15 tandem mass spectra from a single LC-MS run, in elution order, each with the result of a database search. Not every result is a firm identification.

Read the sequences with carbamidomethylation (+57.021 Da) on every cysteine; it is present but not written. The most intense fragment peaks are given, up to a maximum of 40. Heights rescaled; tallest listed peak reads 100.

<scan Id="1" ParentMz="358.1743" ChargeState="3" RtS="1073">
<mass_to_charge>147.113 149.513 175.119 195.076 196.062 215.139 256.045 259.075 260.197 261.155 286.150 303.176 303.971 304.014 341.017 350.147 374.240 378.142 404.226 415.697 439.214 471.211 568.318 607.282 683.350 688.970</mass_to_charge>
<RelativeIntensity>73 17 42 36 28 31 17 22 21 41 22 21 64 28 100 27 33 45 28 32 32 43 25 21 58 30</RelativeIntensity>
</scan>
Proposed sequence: LEM[Oxidation]DGHLNK
Match confidence: very high
Chemical formula: C44H73N13O16S
Calculated monoisotopic mass: 1071.5019 Da
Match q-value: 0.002
Source protein: 45 kDa calcium-binding protein (SDF4, Q3ZBZ1)
Residues: 60-68
Fragment matches: [(147.11, "y1"), (215.14, "a2"), (261.16, "y2"), (350.15, "b6^2"), (374.24, "y3"), (415.70, "y7^2"), (471.21, "y8-H2O^2"), (568.32, "y5"), (683.35, "y6")]

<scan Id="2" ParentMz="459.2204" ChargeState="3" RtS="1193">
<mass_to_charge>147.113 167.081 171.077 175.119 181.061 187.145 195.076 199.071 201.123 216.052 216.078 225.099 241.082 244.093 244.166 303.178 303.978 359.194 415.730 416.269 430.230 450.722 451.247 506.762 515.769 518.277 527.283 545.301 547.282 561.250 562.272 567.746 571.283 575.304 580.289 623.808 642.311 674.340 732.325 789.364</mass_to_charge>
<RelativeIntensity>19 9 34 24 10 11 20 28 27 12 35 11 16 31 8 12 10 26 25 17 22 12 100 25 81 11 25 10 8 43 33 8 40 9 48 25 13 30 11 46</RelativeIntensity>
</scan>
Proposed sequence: ESEEAREELQR
Match confidence: very high
Chemical formula: C54H90N18O24
Calculated monoisotopic mass: 1374.6375 Da
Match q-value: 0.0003
Source protein: Golgin B1 (GOLGB1, A0AAA9SMB5)
Residues: 2588-2598
Fragment matches: [(175.12, "y1"), (199.07, "b2-H2O"), (303.18, "y2"), (415.73, "y6^2"), (416.27, "y3"), (451.25, "y7^2"), (506.76, "y8-H2O^2"), (515.77, "y8^2"), (545.30, "y4"), (571.28, "y9-H2O^2"), (580.29, "y9^2"), (623.81, "y10^2"), (674.34, "y5")]

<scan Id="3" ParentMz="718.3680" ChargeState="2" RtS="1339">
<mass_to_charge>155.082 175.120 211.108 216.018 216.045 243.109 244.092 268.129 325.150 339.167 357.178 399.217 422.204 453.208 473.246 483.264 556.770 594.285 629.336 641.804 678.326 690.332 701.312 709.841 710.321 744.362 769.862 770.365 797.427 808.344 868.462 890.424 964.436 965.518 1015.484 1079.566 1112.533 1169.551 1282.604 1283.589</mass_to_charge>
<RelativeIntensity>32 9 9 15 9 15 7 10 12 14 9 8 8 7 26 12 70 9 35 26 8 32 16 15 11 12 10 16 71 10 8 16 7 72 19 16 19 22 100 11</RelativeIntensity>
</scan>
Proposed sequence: EVQNPAPTQRPAQ
Match confidence: high
Chemical formula: C60H98N20O21
Calculated monoisotopic mass: 1434.7215 Da
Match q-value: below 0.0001
Source protein: Large ribosomal subunit protein mL43 (MRPL43, Q95KE5)
Residues: 147-159
Fragment matches: [(211.11, "b2-H2O"), (339.17, "b3-H2O"), (357.18, "b3"), (399.22, "y7^2"), (453.21, "b4-H2O"), (483.26, "y9^2"), (797.43, "y7"), (868.46, "y8"), (965.52, "y9"), (1079.57, "y10")]

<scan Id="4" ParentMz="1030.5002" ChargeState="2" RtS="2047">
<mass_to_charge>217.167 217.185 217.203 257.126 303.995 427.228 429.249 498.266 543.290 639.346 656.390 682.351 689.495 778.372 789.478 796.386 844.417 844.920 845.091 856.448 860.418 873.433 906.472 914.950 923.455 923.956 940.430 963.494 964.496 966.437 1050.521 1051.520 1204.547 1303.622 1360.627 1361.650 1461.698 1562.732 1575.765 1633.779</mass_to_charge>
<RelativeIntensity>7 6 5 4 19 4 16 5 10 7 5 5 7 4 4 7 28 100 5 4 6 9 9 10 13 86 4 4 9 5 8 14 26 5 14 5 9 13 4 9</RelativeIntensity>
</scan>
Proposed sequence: GIQQATTGVSQETSENPANK
Match confidence: high
Chemical formula: C83H138N26O35
Calculated monoisotopic mass: 2058.9818 Da
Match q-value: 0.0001
Fragment matches: [(427.23, "b4"), (429.25, "y4"), (498.27, "b5"), (543.29, "y5"), (682.35, "b7-H2O"), (856.45, "b9"), (860.42, "y8"), (1204.55, "y11"), (1303.62, "y12"), (1360.63, "y13"), (1461.70, "y14"), (1562.73, "y15"), (1633.78, "y16")]

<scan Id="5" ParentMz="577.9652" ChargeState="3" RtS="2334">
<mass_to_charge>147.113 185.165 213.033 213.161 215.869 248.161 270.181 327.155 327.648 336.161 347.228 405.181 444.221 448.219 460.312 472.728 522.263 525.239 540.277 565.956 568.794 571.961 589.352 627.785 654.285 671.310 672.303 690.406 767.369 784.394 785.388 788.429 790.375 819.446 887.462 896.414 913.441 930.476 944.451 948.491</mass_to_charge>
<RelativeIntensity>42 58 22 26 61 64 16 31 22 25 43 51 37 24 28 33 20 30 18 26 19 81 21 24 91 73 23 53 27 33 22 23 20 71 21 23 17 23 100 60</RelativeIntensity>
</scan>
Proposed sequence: QERQELEETEIVTK
Match confidence: very high
Chemical formula: C72H122N20O29
Calculated monoisotopic mass: 1730.8687 Da
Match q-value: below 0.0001
Fragment matches: [(147.11, "y1"), (185.17, "internal IV-CO"), (213.16, "internal IV"), (248.16, "y2"), (327.16, "b5-H2O^2"), (327.65, "b5-NH3^2"), (336.16, "b5^2"), (347.23, "y3"), (448.22, "b7-H2O^2"), (460.31, "y4"), (525.24, "b4-NH3"), (571.96, "prec-H2O^3"), (589.35, "y5"), (627.79, "b10-H2O^2"), (654.29, "b5-NH3"), (671.31, "b5"), (690.41, "y6"), (767.37, "b6-NH3"), (784.39, "b6"), (819.45, "y7"), (896.41, "b7-NH3"), (913.44, "b7"), (930.48, "y8-H2O"), (948.49, "y8")]

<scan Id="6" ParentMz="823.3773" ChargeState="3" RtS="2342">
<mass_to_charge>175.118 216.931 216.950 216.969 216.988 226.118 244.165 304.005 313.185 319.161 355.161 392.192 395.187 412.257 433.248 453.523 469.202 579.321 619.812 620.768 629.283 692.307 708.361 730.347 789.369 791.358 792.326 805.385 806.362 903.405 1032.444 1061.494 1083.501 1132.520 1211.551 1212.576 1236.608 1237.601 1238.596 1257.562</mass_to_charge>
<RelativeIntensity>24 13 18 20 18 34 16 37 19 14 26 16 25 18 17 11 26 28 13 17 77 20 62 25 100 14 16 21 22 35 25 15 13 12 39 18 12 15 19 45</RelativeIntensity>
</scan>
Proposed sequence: GVGVVGEQGDGGAQPQENPGGSQGMR
Match confidence: high
Chemical formula: C98H158N34O39S
Calculated monoisotopic mass: 2467.1146 Da
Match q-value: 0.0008
Source protein: Fetal and adult testis-expressed transcript protein homolog (FATE1, Q95LA0)
Residues: 82-107
Fragment matches: [(175.12, "y1"), (226.12, "internal QP"), (313.19, "b4"), (355.16, "internal PQE"), (395.19, "y8^2"), (412.26, "b5"), (469.20, "internal PQEN"), (620.77, "y12-NH3^2"), (629.28, "y12^2"), (692.31, "y7"), (708.36, "b8-H2O"), (789.37, "y8"), (903.41, "y9"), (1032.44, "y10"), (1083.50, "b13"), (1211.55, "b14"), (1257.56, "y12")]

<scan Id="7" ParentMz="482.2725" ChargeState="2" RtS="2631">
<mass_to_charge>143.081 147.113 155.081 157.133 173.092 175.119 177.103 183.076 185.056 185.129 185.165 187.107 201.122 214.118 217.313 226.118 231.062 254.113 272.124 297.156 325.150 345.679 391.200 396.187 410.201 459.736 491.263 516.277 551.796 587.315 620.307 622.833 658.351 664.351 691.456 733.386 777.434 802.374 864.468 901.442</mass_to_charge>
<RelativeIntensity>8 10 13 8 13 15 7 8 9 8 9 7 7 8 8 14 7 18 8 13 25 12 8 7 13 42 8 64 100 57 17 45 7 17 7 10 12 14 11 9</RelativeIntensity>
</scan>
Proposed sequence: VSISSLETK
Match confidence: high
Chemical formula: C41H74N10O16
Calculated monoisotopic mass: 962.5284 Da
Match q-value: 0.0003
Source protein: A-kinase anchoring protein 9 (AKAP9, A0A3Q1MK49)
Residues: 2634-2642
Fragment matches: [(147.11, "y1"), (187.11, "b2"), (664.35, "y6"), (777.43, "y7"), (864.47, "y8")]

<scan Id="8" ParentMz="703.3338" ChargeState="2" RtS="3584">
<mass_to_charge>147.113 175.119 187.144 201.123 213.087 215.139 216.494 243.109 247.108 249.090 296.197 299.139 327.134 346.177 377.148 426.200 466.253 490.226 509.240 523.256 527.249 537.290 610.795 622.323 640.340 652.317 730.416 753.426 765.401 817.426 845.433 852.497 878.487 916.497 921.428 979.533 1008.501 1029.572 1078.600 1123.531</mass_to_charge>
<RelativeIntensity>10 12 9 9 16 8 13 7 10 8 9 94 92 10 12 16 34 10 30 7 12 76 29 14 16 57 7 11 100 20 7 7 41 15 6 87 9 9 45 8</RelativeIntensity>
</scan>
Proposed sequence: NQEIQWMETAR
Match confidence: high
Chemical formula: C59H92N18O20S
Calculated monoisotopic mass: 1404.6456 Da
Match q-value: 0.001
Fragment matches: [(175.12, "y1"), (243.11, "b2"), (509.24, "y8-NH3^2"), (921.43, "y7")]

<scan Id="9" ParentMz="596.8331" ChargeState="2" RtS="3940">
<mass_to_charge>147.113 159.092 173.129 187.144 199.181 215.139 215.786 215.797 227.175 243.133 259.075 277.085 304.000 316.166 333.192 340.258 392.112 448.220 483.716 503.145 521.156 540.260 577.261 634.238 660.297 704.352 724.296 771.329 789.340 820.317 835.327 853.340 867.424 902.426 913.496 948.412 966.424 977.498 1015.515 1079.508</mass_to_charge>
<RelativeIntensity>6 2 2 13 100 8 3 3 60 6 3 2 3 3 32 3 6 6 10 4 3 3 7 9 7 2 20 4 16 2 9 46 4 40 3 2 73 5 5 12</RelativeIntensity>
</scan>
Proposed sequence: ILVYSLEAER
Match confidence: high
Chemical formula: C54H89N13O17
Calculated monoisotopic mass: 1191.6499 Da
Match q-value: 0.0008
Source protein: F-box/WD repeat-containing protein 8 (FBXW8, E1BGE6)
Residues: 415-424
Fragment matches: [(199.18, "a2"), (227.18, "b2"), (704.35, "y6"), (867.42, "y7")]
Looks chimeric with: LLIEM[Oxidation]EDWK [z=2] - y1 147.11, y2 333.19, b3 340.26, y3 448.22, y4 577.26, y5 724.30, y6 853.34, y7 966.42, y8 1079.51

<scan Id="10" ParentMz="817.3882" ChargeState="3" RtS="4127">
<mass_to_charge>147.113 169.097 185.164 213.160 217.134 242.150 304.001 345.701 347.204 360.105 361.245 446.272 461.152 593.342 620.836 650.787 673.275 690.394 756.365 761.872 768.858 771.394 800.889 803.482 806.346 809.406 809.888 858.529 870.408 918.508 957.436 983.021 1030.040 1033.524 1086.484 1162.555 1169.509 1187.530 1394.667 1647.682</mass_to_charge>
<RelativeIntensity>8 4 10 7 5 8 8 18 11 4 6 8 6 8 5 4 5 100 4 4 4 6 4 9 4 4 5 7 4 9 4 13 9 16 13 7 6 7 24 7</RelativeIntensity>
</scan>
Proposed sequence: LVYQHDNSETTEDDIPFVATR
Match confidence: very high
Chemical formula: C106H160N28O39
Calculated monoisotopic mass: 2449.1397 Da
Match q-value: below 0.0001
Source protein: Chondroitin sulfate proteoglycan 4 (CSPG4, F1MY84)
Residues: 967-987
Fragment matches: [(185.16, "a2"), (213.16, "b2"), (345.70, "y6^2"), (347.20, "y3"), (360.11, "internal EDD"), (446.27, "y4"), (461.15, "internal TEDD"), (593.34, "y5"), (690.39, "y6"), (756.37, "b6"), (803.48, "y7"), (870.41, "b7"), (918.51, "y8"), (957.44, "b8"), (1033.52, "y9"), (1086.48, "b9"), (1162.56, "y10"), (1169.51, "b10-H2O"), (1187.53, "b10"), (1647.68, "b14")]

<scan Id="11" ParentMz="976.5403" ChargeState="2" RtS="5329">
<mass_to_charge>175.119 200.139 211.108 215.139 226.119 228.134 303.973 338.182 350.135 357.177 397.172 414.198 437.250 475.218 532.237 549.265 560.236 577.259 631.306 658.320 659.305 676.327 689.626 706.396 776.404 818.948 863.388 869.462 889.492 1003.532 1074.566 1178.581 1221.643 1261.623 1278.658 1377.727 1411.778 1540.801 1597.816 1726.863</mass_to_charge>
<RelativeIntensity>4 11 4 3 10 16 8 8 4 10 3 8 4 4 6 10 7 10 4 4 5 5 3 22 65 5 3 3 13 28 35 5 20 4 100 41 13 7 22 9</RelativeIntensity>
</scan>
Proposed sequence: TLTPQPPLISNLDSISQK
Match confidence: low
Fragment matches: [(215.14, "b2"), (706.40, "y13^2"), (818.95, "y15^2"), (1411.78, "y13")]
Looks chimeric with: NLEGYVGFANLPNQVYR [z=2] - y1 175.12, b2 228.13, y2 338.18, b3 357.18, b4 414.20, y3 437.25, b5 577.26, b6 676.33, y6 776.40, y7 889.49, y8 1003.53, y9 1074.57, b11 1178.58, y10 1221.64, y11 1278.66, y12 1377.73, y14 1597.82, y15 1726.86

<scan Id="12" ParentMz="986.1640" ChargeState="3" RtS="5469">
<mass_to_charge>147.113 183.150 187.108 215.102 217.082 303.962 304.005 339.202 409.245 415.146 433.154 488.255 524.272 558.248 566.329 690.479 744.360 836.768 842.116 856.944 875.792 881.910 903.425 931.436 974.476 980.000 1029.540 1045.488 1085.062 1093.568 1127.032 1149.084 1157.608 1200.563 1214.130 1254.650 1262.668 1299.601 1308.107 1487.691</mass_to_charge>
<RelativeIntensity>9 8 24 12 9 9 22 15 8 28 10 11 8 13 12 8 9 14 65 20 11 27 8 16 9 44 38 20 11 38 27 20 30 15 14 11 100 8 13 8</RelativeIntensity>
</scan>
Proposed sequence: ESDTPLQQVSIEEILEEQRVEQQTK
Match confidence: high
Chemical formula: C124H206N34O49
Calculated monoisotopic mass: 2955.4673 Da
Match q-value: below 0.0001
Source protein: U6 snRNA-associated Sm-like protein LSm1 (LSM1, Q5E9Z8)
Residues: 82-106
Fragment matches: [(147.11, "y1"), (187.11, "internal VS"), (217.08, "b2"), (339.20, "internal PLQ"), (415.15, "b4-H2O"), (433.15, "b4"), (566.33, "internal PLQQV"), (875.79, "y22^3"), (980.00, "y16^2"), (1029.54, "y17^2"), (1085.06, "y18-NH3^2"), (1093.57, "y18^2"), (1149.08, "y19-NH3^2"), (1157.61, "y19^2"), (1214.13, "y20^2"), (1262.67, "y21^2")]

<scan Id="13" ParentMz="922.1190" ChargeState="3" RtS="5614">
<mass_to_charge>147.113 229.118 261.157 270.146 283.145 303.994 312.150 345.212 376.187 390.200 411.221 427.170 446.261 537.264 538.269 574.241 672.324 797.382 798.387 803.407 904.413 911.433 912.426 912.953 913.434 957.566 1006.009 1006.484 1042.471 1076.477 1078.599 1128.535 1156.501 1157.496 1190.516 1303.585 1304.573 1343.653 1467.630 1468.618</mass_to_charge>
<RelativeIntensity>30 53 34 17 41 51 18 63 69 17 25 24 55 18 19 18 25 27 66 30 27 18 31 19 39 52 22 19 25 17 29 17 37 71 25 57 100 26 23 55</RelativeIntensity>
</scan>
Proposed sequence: SSLEYSSPAPGGCGDQTLGDLLLTPTK
Match confidence: low
Fragment matches: [(147.11, "y1"), (270.15, "b3-H2O"), (345.21, "y3"), (446.26, "y4"), (904.41, "b9-H2O"), (912.95, "y18-H2O^2"), (957.57, "y9"), (1006.01, "y20^2"), (1076.48, "b11")]
Looks chimeric with: IDFYFDENPYFENK [z=2] - b2 229.12, y2 261.16, b3 376.19, y3 390.20, y4 537.26, y6 797.38

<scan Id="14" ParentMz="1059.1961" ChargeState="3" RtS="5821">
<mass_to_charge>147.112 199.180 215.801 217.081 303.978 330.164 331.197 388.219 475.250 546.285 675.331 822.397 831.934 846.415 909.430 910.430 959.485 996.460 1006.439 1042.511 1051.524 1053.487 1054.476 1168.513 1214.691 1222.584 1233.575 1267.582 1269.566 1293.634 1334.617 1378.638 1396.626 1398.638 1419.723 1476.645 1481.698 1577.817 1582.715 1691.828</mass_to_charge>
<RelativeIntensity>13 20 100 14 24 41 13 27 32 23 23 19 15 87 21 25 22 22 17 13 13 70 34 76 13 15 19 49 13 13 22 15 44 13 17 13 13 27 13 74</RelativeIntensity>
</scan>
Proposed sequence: LISQTGPVHAPIFTMSVEVDGSSFEASGPSK
Match confidence: very high
Chemical formula: C140H219N35O47S
Calculated monoisotopic mass: 3174.5543 Da
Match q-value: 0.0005
Source protein: Interleukin enhancer binding factor 3 (ILF3, F1MMA0)
Residues: 420-450
Fragment matches: [(147.11, "y1"), (199.18, "a2"), (331.20, "y3"), (388.22, "y4"), (475.25, "y5"), (546.29, "y6"), (675.33, "y7"), (822.40, "y8"), (831.93, "b16-H2O^2"), (909.43, "y9"), (996.46, "y10"), (1053.49, "y11"), (1168.51, "y12"), (1214.69, "b12"), (1267.58, "y13"), (1396.63, "y14"), (1582.72, "y16")]

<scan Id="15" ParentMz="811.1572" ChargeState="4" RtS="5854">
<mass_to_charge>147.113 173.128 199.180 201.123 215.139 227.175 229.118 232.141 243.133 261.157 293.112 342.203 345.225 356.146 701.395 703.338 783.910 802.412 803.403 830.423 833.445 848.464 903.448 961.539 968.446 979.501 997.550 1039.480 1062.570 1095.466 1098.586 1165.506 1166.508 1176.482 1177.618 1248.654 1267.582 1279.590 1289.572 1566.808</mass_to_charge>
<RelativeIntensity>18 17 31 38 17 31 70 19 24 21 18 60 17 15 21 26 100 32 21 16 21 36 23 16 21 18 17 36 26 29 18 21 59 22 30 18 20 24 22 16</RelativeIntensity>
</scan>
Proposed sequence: LLIEMEDWKGDKVTALYEGFTVQNEANK
Match confidence: low
Fragment matches: [(147.11, "y1"), (199.18, "a2"), (227.18, "b2"), (261.16, "y2"), (703.34, "y6"), (802.41, "y7"), (903.45, "y8")]

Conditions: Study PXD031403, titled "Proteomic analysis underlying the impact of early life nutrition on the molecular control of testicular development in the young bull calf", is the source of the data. Material from Bos taurus was analysed. Holstein bull calves were fed a high or moderate plane of nutrition for the first 12 weeks of life. Testes parenchyma proteomes were compared to see how early life nutrition affects testicular development. Experimental condition: material: testes parenchyma. For digestion, trypsin was used. Spectra from Q Exactive, fragmentation method HCD.